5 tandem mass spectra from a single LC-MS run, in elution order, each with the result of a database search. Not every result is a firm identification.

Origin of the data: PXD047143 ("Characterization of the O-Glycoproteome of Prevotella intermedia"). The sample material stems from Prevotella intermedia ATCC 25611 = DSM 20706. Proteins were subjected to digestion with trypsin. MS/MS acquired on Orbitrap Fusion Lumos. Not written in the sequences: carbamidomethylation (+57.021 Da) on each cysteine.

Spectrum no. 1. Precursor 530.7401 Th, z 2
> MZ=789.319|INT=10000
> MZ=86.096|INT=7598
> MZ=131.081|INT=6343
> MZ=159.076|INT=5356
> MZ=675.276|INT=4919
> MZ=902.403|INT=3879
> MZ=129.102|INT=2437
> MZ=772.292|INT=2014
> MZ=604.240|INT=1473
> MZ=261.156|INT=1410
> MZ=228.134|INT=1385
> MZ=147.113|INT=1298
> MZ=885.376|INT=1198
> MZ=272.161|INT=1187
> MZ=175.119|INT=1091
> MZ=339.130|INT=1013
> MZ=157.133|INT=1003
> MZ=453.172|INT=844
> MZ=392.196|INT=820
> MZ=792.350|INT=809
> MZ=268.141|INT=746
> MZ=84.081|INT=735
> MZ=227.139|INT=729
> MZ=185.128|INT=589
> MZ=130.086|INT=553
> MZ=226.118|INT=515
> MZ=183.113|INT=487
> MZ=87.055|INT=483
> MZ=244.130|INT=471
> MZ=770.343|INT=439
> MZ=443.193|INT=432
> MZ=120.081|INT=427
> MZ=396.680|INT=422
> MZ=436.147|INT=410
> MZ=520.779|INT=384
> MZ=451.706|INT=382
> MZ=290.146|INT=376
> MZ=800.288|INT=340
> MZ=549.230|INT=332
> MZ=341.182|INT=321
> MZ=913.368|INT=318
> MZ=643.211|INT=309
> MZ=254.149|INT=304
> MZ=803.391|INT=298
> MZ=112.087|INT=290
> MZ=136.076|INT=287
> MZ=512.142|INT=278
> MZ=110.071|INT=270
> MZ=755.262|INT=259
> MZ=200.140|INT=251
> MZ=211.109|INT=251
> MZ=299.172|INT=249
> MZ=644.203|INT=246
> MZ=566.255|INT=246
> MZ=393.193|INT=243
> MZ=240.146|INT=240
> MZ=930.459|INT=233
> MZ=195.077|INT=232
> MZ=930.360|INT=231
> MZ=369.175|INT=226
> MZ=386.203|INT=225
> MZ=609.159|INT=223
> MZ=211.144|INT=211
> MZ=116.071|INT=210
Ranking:
1. SALNAN[Ammonia-loss]DMNK (confidence 0.75)
Interpreted peaks:
* 84.081 = immonium K-NH3
* 86.096 = immonium L/I
* 87.055 = immonium N
* 129.102 = y1-H2O+
* 130.086 = y1-NH3+
* 131.081 = a2+
* 147.113 = y1+
* 157.133 = internal-AL-CO
* 159.076 = b2+
* 185.128 = internal-AL
* 200.140 = internal-LN-CO
* 228.134 = internal-LN
* 244.130 = y2-NH3+
* 254.149 = b3-H2O+
* 261.156 = y2+
* 272.161 = b3+
* 299.172 = internal-ALN
* 369.175 = b4-NH3+
* 386.203 = b4+
* 392.196 = y3+
* 443.193 = y8-NH3++
* 451.706 = y8++
* 604.240 = y5+
* 675.276 = y6+
* 772.292 = y7-NH3+
* 789.319 = y7+
* 885.376 = y8-NH3+
* 902.403 = y8+

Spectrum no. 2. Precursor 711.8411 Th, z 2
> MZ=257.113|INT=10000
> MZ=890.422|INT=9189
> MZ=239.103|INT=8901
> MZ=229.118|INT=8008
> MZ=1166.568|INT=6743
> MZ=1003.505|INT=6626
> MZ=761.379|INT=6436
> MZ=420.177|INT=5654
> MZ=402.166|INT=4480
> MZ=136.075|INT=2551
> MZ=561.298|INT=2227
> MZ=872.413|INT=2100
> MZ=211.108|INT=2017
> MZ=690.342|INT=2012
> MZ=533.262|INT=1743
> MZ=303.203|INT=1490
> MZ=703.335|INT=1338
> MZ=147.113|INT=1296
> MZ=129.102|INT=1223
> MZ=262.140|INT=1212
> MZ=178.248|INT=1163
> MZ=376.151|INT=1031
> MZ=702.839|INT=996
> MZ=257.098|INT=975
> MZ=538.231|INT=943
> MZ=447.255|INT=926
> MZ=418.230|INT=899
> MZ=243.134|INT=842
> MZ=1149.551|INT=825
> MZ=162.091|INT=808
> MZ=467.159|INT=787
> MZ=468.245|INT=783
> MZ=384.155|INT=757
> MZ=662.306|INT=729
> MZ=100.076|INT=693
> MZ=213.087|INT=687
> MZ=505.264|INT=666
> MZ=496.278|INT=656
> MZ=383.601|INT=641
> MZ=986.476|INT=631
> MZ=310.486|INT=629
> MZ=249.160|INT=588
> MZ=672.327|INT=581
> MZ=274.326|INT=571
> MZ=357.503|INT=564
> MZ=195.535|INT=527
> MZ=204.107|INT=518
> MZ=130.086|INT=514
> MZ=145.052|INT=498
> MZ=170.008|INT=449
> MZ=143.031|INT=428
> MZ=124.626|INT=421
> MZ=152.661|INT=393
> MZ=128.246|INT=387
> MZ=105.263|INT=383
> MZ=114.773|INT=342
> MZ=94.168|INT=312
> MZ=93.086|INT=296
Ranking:
1. [Delta:H(2)C(2)]-ETYLEAENGKDK (confidence 0.90)
Interpreted peaks:
* 129.102 = y1-H2O+
* 130.086 = y1-NH3+
* 136.075 = immonium Y
* 147.113 = y1+
* 229.118 = a2+
* 239.103 = b2-H2O+
* 243.134 = internal-LE
* 257.113 = b2+
* 262.140 = y2+
* 402.166 = b3-H2O+
* 420.177 = b3+
* 447.255 = y4+
* 505.264 = a4+
* 533.262 = b4+
* 561.298 = y5+
* 662.306 = b5+
* 672.327 = y6-H2O+
* 690.342 = y6+
* 702.839 = parent-H2O++
* 703.335 = parent-NH3++
* 761.379 = y7+
* 872.413 = y8-H2O+
* 890.422 = y8+
* 986.476 = y9-NH3+
* 1003.505 = y9+
* 1149.551 = y10-NH3+
* 1166.568 = y10+

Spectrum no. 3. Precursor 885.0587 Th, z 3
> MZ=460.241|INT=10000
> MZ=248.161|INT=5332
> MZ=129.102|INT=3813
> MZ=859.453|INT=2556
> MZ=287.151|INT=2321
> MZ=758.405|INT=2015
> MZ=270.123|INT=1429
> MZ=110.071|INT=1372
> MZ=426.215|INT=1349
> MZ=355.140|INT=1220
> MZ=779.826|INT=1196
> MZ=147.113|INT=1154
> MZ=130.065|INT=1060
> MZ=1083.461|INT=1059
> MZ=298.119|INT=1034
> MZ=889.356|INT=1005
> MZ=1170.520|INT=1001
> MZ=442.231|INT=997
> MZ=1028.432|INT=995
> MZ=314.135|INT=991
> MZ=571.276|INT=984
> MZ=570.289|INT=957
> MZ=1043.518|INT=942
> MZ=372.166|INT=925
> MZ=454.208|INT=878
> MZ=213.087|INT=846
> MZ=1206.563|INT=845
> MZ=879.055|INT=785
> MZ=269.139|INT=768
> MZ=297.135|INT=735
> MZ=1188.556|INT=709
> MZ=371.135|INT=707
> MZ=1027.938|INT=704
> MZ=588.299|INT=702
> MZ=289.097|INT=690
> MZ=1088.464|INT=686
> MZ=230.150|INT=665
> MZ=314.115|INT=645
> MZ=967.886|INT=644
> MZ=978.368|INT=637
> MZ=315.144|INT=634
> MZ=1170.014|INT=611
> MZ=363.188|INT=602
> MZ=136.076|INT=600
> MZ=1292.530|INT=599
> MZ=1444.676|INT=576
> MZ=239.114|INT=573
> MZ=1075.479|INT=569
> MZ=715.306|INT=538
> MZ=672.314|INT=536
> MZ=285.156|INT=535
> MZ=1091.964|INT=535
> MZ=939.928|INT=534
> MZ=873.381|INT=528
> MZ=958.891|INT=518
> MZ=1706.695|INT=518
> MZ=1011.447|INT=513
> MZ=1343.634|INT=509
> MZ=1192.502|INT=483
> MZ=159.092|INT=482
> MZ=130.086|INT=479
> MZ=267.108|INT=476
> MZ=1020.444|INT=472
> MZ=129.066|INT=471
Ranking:
1. QWGVQCTGEYTHEW[Dioxidation]TGLQPDTK (confidence 0.90)
Interpreted peaks:
* 110.071 = immonium H
* 129.102 = y1-H2O+
* 130.086 = y1-NH3+
* 136.076 = immonium Y
* 147.113 = y1+
* 159.092 = immonium W
* 213.087 = internal-PD
* 230.150 = y2-H2O+
* 239.114 = internal-TH
* 248.161 = y2+
* 267.108 = internal-HE
* 285.156 = internal-GVQ
* 287.151 = a2+
* 289.097 = internal-QC
* 297.135 = b2-H2O+
* 298.119 = b2-NH3+
* 314.135 = internal-PDT
* 315.144 = b2+
* 355.140 = b3-NH3+
* 363.188 = y3+
* 372.166 = b3+
* 442.231 = y4-H2O+
* 454.208 = b4-NH3+
* 460.241 = y4+
* 570.289 = y5-H2O+
* 571.276 = y5-NH3+
* 588.299 = y5+
* 672.314 = y11++
* 715.306 = b12-H2O++
* 758.405 = y7+
* 779.826 = b13-H2O++
* 859.453 = y8+
* 879.055 = parent-H2O+++
* 889.356 = b14-NH3++
* 967.886 = b16-H2O++
* 1027.938 = y17++
* 1028.432 = b9-H2O+
* 1083.461 = y18-NH3++
* 1088.464 = b18-H2O++
* 1091.964 = y18++
* 1170.014 = y20++
* 1170.520 = y20++ isotope
* 1188.556 = y10-H2O+
* 1206.563 = y10+
* 1292.530 = b11-H2O+
* 1343.634 = y11+
* 1444.676 = y12+

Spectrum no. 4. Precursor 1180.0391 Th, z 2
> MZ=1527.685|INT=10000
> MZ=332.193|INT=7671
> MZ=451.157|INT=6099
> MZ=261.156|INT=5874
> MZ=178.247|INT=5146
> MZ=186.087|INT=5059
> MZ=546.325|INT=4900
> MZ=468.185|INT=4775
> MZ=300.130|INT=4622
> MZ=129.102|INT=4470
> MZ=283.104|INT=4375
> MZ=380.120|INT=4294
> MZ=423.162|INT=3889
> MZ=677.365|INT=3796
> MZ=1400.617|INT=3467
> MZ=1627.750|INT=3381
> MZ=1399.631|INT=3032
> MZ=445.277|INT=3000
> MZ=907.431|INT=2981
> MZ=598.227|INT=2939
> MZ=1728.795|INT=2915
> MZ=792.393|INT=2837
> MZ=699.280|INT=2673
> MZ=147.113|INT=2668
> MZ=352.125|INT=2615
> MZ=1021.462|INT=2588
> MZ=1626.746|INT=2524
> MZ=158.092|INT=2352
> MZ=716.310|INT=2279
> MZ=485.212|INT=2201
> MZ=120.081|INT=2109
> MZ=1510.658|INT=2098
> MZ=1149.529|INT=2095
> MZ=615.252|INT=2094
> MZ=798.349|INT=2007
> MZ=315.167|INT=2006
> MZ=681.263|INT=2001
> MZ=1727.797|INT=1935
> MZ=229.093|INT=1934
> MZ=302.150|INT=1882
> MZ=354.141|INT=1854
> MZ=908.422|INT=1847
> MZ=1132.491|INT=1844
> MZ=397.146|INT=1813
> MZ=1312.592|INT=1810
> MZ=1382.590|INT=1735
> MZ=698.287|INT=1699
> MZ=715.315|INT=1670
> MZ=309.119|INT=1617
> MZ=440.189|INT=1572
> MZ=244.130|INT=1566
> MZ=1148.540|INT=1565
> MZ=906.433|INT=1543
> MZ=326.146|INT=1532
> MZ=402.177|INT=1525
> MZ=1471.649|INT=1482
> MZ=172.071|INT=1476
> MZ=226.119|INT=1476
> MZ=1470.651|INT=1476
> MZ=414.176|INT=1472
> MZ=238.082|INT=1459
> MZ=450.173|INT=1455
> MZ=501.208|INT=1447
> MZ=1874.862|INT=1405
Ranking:
1. NANGGAFTVGASYQN[Deamidated]NDMTIANK (confidence 0.65)
2. NANGGAFTVGASYQNN[Deamidated]DMTIANK (confidence 0.35)
Interpreted peaks for the leading candidate:
* 120.081 = immonium F
* 129.102 = y1-H2O+
* 147.113 = y1+
* 158.092 = a2+
* 172.071 = internal-NG
* 186.087 = b2+
* 229.093 = internal-NGG
* 244.130 = y2-NH3+
* 261.156 = y2+
* 283.104 = b3-NH3+
* 300.130 = b3+
* 315.167 = y3-NH3+
* 332.193 = y3+
* 397.146 = b5-NH3+
* 414.176 = b5+
* 445.277 = y4+
* 468.185 = b6-NH3+
* 485.212 = b6+
* 546.325 = y5+
* 615.252 = b7-NH3+
* 677.365 = y6+
* 715.315 = b8-H2O+
* 792.393 = y7+
* 906.433 = y8+
* 1021.462 = y9+
* 1132.491 = y10-NH3+
* 1149.529 = y10+
* 1312.592 = y11+
* 1382.590 = y12-NH3+
* 1399.631 = y12+
* 1470.651 = y13+
* 1471.649 = y13+ isotope
* 1510.658 = y14-NH3+
* 1527.685 = y14+
* 1626.746 = y15+
* 1627.750 = y15+ isotope
* 1727.797 = y16+
* 1728.795 = y16+ isotope
* 1874.862 = y17+

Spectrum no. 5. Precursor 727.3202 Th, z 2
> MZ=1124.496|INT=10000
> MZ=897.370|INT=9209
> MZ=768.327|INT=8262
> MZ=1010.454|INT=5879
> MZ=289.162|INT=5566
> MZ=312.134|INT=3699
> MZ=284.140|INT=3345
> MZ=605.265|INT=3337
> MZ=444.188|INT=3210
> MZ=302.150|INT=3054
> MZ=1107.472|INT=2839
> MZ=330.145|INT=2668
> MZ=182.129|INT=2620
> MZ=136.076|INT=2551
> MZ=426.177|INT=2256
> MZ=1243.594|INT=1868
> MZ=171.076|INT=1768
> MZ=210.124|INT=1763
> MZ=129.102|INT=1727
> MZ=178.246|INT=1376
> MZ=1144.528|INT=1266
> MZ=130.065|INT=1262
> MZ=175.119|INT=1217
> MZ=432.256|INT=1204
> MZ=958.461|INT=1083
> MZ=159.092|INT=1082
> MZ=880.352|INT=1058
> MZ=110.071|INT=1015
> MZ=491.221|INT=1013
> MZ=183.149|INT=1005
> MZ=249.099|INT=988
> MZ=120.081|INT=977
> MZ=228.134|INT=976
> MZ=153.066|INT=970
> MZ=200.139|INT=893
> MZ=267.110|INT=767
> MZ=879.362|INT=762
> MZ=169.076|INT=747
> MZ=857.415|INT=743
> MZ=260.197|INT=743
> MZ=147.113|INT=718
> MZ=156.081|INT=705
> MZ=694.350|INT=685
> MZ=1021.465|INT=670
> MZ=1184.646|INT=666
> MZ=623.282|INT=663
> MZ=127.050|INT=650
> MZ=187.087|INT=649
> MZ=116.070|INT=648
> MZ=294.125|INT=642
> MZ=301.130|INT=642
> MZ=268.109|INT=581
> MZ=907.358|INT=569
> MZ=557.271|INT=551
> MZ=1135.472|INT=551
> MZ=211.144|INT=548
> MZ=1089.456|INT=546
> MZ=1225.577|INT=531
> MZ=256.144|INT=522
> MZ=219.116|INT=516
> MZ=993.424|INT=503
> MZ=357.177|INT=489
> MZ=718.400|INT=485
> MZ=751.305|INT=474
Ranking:
1. [Acetyl]-TWNLEYNSDNR (confidence 0.85)
Interpreted peaks:
* 116.070 = a1+
* 136.076 = immonium Y
* 159.092 = immonium W
* 175.119 = y1+
* 200.139 = internal-NL-CO
* 228.134 = internal-NL
* 289.162 = y2+
* 301.130 = internal-WN
* 302.150 = a2+
* 312.134 = b2-H2O+
* 330.145 = b2+
* 357.177 = internal-NLE
* 426.177 = b3-H2O+
* 444.188 = b3+
* 491.221 = y4+
* 557.271 = b4+
* 605.265 = y5+
* 751.305 = y6-NH3+
* 768.327 = y6+
* 879.362 = y7-H2O+
* 880.352 = y7-NH3+
* 897.370 = y7+
* 993.424 = y8-NH3+
* 1010.454 = y8+
* 1107.472 = y9-NH3+
* 1124.496 = y9+